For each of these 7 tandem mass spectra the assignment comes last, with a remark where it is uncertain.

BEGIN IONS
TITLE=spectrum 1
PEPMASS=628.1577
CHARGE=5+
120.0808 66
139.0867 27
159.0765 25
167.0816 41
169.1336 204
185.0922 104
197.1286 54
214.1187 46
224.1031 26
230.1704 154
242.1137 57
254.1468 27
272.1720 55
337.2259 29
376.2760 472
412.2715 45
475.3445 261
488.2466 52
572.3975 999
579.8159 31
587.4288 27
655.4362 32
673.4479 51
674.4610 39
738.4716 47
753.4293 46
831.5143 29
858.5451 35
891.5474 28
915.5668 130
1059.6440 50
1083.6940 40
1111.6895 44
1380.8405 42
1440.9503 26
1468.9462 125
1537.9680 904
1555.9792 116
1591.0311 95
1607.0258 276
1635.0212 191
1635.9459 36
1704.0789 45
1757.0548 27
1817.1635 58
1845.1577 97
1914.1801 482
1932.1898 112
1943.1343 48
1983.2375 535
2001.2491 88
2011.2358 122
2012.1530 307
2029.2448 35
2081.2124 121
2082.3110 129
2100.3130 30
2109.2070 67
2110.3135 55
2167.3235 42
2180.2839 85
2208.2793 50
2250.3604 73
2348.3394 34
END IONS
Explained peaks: {"376.2760": "y1 +K[+229.1629]", "475.3445": "y2 +V", "572.3975": "y3 +P", "673.4479": "y4 +T", "337.2259": "y4^2+", "831.5143": "y6 +GT", "587.4288": "b1 +[+229.1629]-K[+229.1629]", "674.4610": "b2 +S", "858.5451": "b4 +PS", "915.5668": "b5 +G", "1111.6895": "b7 +PV", "1468.9462": "b8 +K[+229.1629]", "1635.9459": "b9 +S[+79.9663]", "1943.1343": "b12 +PPL", "655.4362": "y4-H2O", "1537.9680": "b9-H3PO4", "1635.0212": "b10-H3PO4", "1845.1577": "b12-H3PO4", "2012.1530": "b13-H3PO4", "2109.2070": "b14-H3PO4", "2208.2793": "b15-H3PO4", "1083.6940": "a7", "1440.9503": "a8", "159.0765": "internal-GT", "167.0816": "internal-SP-H2O", "169.1336": "internal-PV-CO", "185.0922": "internal-SP", "197.1286": "internal-PV", "224.1031": "internal-PSG-H2O", "242.1137": "internal-PSG", "230.1704": "whole tag"}
Sequences that fit:
1) [+229.1629]-K[+229.1629]SPSGPVK[+229.1629]S[+79.9663]PPLS[+79.9663]PVGTTPVK[+229.1629] [confident]

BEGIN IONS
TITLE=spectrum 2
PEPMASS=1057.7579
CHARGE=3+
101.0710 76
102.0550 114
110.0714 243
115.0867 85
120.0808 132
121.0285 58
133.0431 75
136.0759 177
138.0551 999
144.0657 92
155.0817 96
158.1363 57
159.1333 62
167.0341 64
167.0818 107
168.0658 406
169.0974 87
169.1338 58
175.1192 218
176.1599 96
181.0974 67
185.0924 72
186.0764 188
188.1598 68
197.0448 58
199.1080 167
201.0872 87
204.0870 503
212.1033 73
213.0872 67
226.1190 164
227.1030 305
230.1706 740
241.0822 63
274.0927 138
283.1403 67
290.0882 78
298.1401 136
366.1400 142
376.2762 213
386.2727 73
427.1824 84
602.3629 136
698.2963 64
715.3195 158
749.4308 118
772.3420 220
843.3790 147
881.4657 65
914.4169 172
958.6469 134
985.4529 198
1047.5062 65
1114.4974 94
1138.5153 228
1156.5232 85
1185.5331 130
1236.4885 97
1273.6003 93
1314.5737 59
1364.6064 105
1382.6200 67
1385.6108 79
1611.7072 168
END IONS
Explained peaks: {"175.1192": "y1 +R", "715.3195": "y6", "772.3420": "y7 +G", "843.3790": "y8 +A", "914.4169": "y9 +A", "985.4529": "y10 +A", "1114.4974": "y11 +E", "1185.5331": "y12 +A", "1314.5737": "y13 +E", "1385.6108": "y14 +A", "1611.7072": "y16 +PE", "386.2727": "b1 +[+229.1629]-R", "698.2963": "y6-NH3", "602.3629": "b3-H3PO4", "749.4308": "b4-H3PO4", "212.1033": "internal-GPG", "226.1190": "internal-AGP", "283.1403": "internal-AGPG", "298.1401": "internal-PEA", "427.1824": "internal-EPEA", "102.0550": "imm E", "120.0808": "imm F", "133.0431": "imm C(cam)", "230.1706": "whole tag"}
Sequences that fit:
1) [+229.1629]-RFS[+79.9663]FC[+57.0215]C[+57.0215]S[+79.9663]PEPEAEAEAAAGPGPC[+57.0215]ER [confident]

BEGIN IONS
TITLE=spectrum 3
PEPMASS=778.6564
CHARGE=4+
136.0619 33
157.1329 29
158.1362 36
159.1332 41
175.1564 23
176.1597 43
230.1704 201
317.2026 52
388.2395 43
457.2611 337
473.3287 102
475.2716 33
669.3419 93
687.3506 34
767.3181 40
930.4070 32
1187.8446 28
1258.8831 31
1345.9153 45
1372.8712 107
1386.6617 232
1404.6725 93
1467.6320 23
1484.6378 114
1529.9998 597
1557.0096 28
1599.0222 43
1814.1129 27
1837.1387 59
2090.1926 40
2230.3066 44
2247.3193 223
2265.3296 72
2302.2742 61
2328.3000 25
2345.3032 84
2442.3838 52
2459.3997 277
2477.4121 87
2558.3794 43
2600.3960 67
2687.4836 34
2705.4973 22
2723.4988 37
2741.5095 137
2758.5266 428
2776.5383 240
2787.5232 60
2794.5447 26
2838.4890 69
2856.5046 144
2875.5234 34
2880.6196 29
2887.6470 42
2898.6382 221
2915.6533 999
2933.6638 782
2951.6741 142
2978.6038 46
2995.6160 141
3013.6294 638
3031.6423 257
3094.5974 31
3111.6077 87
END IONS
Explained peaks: {"473.3287": "y2 +PK[+229.1629]", "1187.8446": "y4 +K[+229.1629]K[+229.1629]", "1258.8831": "y5 +A", "1345.9153": "y6 +S", "1529.9998": "y8 +PS", "2345.3032": "y14", "317.2026": "b1 +[+229.1629]-S", "388.2395": "b2 +A", "767.3181": "b5 +S[+79.9663]PD", "1599.0222": "y9-H3PO4", "1814.1129": "y11-H3PO4", "2247.3193": "y14-H3PO4", "2459.3997": "y16-H3PO4", "457.2611": "b3-H3PO4", "669.3419": "b5-H3PO4", "1484.6378": "b11-H3PO4", "3111.6077": "precursor", "230.1704": "whole tag"}
Sequences that fit:
1) [+229.1629]-SAS[+79.9663]PDYNRTNS[+79.9663]PSSAK[+229.1629]K[+229.1629]PK[+229.1629] [probable]
2) [+229.1629]-SAS[+79.9663]PDYNRTNSPS[+79.9663]SAK[+229.1629]K[+229.1629]PK[+229.1629] [unlikely]
The peaks do not settle the modification site.

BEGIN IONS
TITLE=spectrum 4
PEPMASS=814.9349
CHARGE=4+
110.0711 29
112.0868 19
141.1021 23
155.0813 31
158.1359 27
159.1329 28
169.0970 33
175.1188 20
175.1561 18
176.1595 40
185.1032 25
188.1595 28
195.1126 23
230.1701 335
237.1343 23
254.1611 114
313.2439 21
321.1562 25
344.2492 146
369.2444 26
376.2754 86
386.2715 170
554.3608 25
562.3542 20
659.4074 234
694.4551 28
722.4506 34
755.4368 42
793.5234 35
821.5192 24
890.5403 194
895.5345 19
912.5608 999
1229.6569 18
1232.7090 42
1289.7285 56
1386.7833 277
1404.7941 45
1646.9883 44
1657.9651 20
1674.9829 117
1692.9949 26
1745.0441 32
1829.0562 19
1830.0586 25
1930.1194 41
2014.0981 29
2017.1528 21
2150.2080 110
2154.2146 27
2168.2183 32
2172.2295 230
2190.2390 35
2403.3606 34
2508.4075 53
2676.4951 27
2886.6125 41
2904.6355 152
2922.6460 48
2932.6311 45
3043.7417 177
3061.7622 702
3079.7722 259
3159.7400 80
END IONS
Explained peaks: {"376.2754": "y1 +K[+229.1629]", "562.3542": "y2 +W", "659.4074": "y3 +P", "912.5608": "y5 +PR", "386.2715": "b1 +[+229.1629]-R", "554.3608": "b3 +PA", "722.4506": "b5 +PA", "821.5192": "b6 +V", "895.5345": "y5-NH3", "1232.7090": "y9-H3PO4", "1289.7285": "y10-H3PO4", "1386.7833": "y11-H3PO4", "1930.1194": "y13-H3PO4", "2017.1528": "y14-H3PO4", "890.5403": "b7-H3PO4", "1674.9829": "b12-H3PO4", "1829.0562": "b14-H3PO4", "694.4551": "a5", "793.5234": "a6", "141.1021": "internal-PA-CO", "155.0813": "internal-PG", "169.0970": "internal-PA", "195.1126": "internal-PP", "254.1611": "internal-PR", "112.0868": "imm R-NH3", "230.1701": "whole tag", "1830.0586": "b14-H3PO4 13C"}
Sequences that fit:
1) [+229.1629]-RPAPAVS[+79.9663]PGSWK[+229.1629]PGPPGS[+79.9663]PRPWK[+229.1629] [probable]

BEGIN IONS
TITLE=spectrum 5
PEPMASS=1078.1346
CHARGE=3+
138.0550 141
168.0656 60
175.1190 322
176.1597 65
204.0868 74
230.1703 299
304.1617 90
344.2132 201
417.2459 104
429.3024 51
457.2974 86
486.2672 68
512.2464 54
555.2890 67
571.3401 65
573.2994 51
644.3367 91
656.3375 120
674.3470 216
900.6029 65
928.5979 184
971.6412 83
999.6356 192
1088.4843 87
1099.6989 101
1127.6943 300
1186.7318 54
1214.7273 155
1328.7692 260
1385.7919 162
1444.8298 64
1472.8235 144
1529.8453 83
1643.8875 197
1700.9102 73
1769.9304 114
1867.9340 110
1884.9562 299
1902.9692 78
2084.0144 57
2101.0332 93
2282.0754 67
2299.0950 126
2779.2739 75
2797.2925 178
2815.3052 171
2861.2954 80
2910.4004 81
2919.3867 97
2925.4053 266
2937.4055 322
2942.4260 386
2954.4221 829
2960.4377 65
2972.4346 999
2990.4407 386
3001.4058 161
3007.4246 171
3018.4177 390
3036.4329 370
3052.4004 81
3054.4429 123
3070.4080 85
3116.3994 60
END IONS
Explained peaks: {"175.1190": "y1 +R", "304.1617": "y2 +E", "417.2459": "y3 +L", "344.2132": "b1 +[+229.1629]-N", "457.2974": "b2 +I", "571.3401": "b3 +N", "928.5979": "b4 +K[+229.1629]", "999.6356": "b5 +A", "1127.6943": "b6 +Q", "1214.7273": "b7 +S", "1328.7692": "b8 +N", "1385.7919": "b9 +G", "1472.8235": "b10 +S", "1529.8453": "b11 +G", "1643.8875": "b12 +N", "1700.9102": "b13 +G", "1902.9692": "b15 +SD", "486.2672": "y4-H3PO4", "573.2994": "y5-H3PO4", "674.3470": "y6-H3PO4", "1769.9304": "b14-H2O", "1884.9562": "b15-H2O", "2101.0332": "b17-H3PO4", "429.3024": "a2", "900.6029": "a4", "971.6412": "a5", "1099.6989": "a6", "1186.7318": "a7", "1444.8298": "a10", "230.1703": "whole tag"}
Sequences that fit:
1) [+229.1629]-NINK[+229.1629]AQSNGSGNGSDS[+79.9663]EM[+15.9949]DTSS[+79.9663]LER [likely]
2) [+229.1629]-NINK[+229.1629]AQSNGSGNGS[+79.9663]DSEM[+15.9949]DTSS[+79.9663]LER [unlikely]
3) [+229.1629]-NINK[+229.1629]AQSNGSGNGSDS[+79.9663]EM[+15.9949]DTS[+79.9663]SLER [unlikely]
The peaks do not settle the modification site.

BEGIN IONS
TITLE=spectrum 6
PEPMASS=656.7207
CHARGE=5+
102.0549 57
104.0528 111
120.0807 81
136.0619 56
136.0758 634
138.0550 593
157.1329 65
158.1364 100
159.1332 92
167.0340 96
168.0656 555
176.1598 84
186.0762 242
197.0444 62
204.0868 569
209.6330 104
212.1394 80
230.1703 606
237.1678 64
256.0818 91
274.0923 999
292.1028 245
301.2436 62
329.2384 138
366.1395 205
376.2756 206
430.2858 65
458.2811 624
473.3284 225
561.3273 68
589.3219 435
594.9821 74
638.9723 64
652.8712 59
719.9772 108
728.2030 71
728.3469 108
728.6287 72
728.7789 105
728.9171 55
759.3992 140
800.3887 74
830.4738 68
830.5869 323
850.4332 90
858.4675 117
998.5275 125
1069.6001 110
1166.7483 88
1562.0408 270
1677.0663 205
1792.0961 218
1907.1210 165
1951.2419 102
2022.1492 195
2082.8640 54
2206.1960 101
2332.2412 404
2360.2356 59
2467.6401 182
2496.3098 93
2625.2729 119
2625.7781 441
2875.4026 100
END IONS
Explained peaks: {"376.2756": "y1 +K[+229.1629]", "830.5869": "y3 +PK[+229.1629]", "1562.0408": "y7", "1677.0663": "y8 +D", "1792.0961": "y9 +D", "1907.1210": "y10 +D", "2022.1492": "y11 +D", "329.2384": "b1 +[+229.1629]-V", "458.2811": "b2 +E", "589.3219": "b3 +M", "2206.1960": "y13-H3PO4", "301.2436": "a1", "430.2858": "a2", "561.3273": "a3", "102.0549": "imm E", "104.0528": "imm M", "120.0807": "imm F", "136.0758": "imm Y", "230.1703": "whole tag"}
Sequences that fit:
1) [+229.1629]-VEMYS[+79.9663]GS[+79.9663]DDDDDFNK[+229.1629]LPK[+229.1629]K[+229.1629] [possible]
2) [+229.1629]-VEMY[+79.9663]S[+79.9663]GSDDDDDFNK[+229.1629]LPK[+229.1629]K[+229.1629] [unlikely]
3) [+229.1629]-VEMY[+79.9663]SGS[+79.9663]DDDDDFNK[+229.1629]LPK[+229.1629]K[+229.1629] [unlikely]
The peaks do not settle the modification site.

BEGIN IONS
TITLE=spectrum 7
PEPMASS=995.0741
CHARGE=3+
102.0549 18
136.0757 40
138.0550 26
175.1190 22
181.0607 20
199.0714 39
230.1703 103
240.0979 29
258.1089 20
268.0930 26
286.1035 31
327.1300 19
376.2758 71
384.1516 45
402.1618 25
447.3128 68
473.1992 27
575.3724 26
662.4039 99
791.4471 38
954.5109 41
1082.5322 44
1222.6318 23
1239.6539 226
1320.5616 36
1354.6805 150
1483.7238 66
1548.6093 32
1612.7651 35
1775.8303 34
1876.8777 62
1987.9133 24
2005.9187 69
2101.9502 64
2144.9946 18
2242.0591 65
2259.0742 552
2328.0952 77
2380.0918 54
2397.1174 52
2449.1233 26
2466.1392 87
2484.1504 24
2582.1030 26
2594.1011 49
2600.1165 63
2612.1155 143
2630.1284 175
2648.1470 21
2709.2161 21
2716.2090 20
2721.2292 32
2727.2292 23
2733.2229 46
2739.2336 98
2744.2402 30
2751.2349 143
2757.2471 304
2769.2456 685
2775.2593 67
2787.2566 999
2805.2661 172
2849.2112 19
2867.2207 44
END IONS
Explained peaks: {"376.2758": "y1 +K[+229.1629]", "447.3128": "y2 +A", "575.3724": "y3 +Q", "662.4039": "y4 +S", "791.4471": "y5 +E", "954.5109": "y6 +Y", "1239.6539": "y8 +RE", "1354.6805": "y9 +D", "1483.7238": "y10 +E", "1612.7651": "y11 +E", "1775.8303": "y12 +Y", "1876.8777": "y13 +T", "2005.9187": "y14 +E", "2259.0742": "y16 +PR", "2600.1165": "y19 +SSS[+79.9663]", "1222.6318": "y8-NH3", "1987.9133": "y14-H2O", "2144.9946": "y15-NH3", "2242.0591": "y16-NH3", "2328.0952": "y17-H3PO4", "199.0714": "b2-H3PO4", "286.1035": "b3-H3PO4", "102.0549": "imm E", "136.0757": "imm Y", "230.1703": "whole tag"}
Sequences that fit:
1) [+42.0106]-S[+79.9663]SSSSS[+79.9663]PRETYEEDREYESQAK[+229.1629] [unlikely]
2) [+42.0106]-SS[+79.9663]SSSS[+79.9663]PRETYEEDREYESQAK[+229.1629] [unlikely]
3) [+42.0106]-SSS[+79.9663]SSS[+79.9663]PRETYEEDREYESQAK[+229.1629] [unlikely]
4) [+42.0106]-S[+79.9663]SSS[+79.9663]SSPRETYEEDREYESQAK[+229.1629] [unlikely]
The peaks do not settle the modification site.

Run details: Sample species: Homo sapiens. Protease used: trypsin. MS used: Q Exactive HF-X. The software merged each recognised isotope cluster into one peak at charge 1.